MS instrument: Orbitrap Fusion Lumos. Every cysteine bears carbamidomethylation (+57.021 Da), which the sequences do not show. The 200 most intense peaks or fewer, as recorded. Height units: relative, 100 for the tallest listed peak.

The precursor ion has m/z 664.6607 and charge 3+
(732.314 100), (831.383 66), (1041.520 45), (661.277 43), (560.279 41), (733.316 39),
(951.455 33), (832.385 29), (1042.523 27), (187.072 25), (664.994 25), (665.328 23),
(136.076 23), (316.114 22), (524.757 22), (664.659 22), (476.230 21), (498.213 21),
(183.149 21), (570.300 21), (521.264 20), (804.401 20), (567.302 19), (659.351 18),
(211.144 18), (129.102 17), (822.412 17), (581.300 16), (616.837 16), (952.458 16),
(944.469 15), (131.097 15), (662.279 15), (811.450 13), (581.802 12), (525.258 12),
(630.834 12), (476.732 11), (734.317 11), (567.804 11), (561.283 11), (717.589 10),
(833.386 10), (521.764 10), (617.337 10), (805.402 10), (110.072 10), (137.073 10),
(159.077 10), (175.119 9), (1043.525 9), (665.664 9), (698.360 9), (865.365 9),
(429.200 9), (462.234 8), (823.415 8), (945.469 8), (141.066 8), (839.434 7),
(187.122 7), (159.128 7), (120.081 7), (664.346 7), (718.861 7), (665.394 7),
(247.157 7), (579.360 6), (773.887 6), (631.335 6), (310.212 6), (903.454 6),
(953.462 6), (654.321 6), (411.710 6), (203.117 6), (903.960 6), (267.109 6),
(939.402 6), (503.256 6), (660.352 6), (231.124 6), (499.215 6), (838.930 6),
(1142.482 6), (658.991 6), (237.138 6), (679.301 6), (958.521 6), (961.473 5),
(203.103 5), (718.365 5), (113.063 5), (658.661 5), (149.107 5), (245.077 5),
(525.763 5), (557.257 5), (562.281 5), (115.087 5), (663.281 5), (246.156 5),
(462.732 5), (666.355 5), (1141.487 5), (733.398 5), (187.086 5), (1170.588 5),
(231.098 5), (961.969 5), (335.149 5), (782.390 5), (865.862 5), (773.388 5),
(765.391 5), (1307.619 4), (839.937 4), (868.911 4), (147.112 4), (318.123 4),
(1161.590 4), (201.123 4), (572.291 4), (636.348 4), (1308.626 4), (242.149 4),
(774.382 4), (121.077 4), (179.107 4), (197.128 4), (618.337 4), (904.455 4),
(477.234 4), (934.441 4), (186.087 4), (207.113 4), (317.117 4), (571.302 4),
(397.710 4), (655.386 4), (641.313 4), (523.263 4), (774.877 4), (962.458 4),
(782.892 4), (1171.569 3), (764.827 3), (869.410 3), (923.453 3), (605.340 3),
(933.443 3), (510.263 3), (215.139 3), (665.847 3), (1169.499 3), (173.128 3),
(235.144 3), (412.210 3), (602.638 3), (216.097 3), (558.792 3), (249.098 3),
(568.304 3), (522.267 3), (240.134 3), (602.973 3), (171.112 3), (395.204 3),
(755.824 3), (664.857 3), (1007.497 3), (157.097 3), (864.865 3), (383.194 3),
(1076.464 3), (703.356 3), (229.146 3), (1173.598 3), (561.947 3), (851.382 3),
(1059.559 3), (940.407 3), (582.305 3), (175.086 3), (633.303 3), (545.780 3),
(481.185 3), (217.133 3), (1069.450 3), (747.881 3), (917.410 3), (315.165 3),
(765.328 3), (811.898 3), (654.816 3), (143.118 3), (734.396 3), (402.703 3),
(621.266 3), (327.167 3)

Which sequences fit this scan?
  ADELQKHEPLVAYYCR [confident]

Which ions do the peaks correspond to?
| m/z | ion |
|---|---|
| 110.072 | immonium H |
| 136.076 | immonium Y |
| 143.118 | internal VA-CO |
| 159.077 | a2 |
| 171.112 | internal VA |
| 175.119 | y1 |
| 183.149 | internal PL-CO |
| 187.072 | b2 |
| 211.144 | internal PL |
| 242.149 | internal LQ |
| 245.077 | internal DE |
| 249.098 | internal HE-H2O |
| 267.109 | internal HE |
| 310.212 | internal PLV |
| 316.114 | b3 |
| 317.117 | b3 M+1 |
| 318.123 | y2-NH3 |
| 335.149 | y2 |
| 395.204 | internal KHE |
| 402.703 | b7-H2O²⁺ |
| 411.710 | b7²⁺ |
| 412.210 | b7²⁺ M+1 |
| 429.200 | b4 |
| 476.230 | b8²⁺ |
| 476.732 | b8²⁺ M+1 |
| 477.234 | b8²⁺ M+2 |
| 481.185 | y3-NH3 |
| 498.213 | y3 |
| 499.215 | y3 M+1 |
| 521.264 | y8²⁺ |
| 521.764 | y8²⁺ M+1 |
| 522.267 | y8²⁺ M+2 |
| 523.263 | internal QKHE |
| 524.757 | b9²⁺ |
| 525.258 | b9²⁺ M+1 |
| 525.763 | b9²⁺ M+2 |
| 557.257 | b5 |
| 572.291 | b10-H2O²⁺ |
| 581.300 | b10²⁺ |
| 581.802 | b10²⁺ M+1 |
| 582.305 | b10²⁺ M+2 |
| 602.638 | y14³⁺ |
| 602.973 | y14³⁺ M+1 |
| 630.834 | b11²⁺ |
| 631.335 | b11²⁺ M+1 |
| 654.321 | y10²⁺ |
| 654.816 | y10²⁺ M+1 |
| 658.661 | prec-H2O³⁺ |
| 658.991 | prec-H2O³⁺ M+1 |
| 661.277 | y4 |
| 662.279 | y4 M+1 |
| 663.281 | y4 M+2 |
| 664.659 | prec³⁺ |
| 664.994 | prec³⁺ M+1 |
| 665.328 | prec³⁺ M+2 |
| 665.664 | prec³⁺ M+3 |
| 666.355 | b12²⁺ |
| 718.365 | y11²⁺ |
| 718.861 | y11²⁺ M+1 |
| 732.314 | y5 |
| 733.316 | y5 M+1 |
| 734.317 | y5 M+2 |
| 747.881 | b13²⁺ |
| 773.388 | y12-H2O²⁺ |
| 773.887 | y12-NH3²⁺ |
| 774.382 | y12-NH3²⁺ M+1 |
| 774.877 | y12-NH3²⁺ M+2 |
| 782.390 | y12²⁺ |
| 782.892 | y12²⁺ M+1 |
| 804.401 | b7-H2O |
| 805.402 | b7-H2O M+1 |
| 822.412 | b7 |
| 823.415 | b7 M+1 |
| 831.383 | y6 |
| 832.385 | y6 M+1 |
| 833.386 | y6 M+2 |
| 838.930 | y13²⁺ |
| 839.434 | y13²⁺ M+1 |
| 839.937 | y13²⁺ M+2 |
| 903.454 | y14²⁺ |
| 903.960 | y14²⁺ M+1 |
| 904.455 | y14²⁺ M+2 |
| 923.453 | a8 |
| 933.443 | b8-H2O |
| 934.441 | b8-H2O M+1 |
| 944.469 | y7 |
| 945.469 | y7 M+1 |
| 951.455 | b8 |
| 952.458 | b8 M+1 |
| 953.462 | b8 M+2 |
| 1041.520 | y8 |
| 1042.523 | y8 M+1 |
| 1043.525 | y8 M+2 |
| 1161.590 | b10 |
| 1307.619 | y10 |
| 1308.626 | y10 M+1 |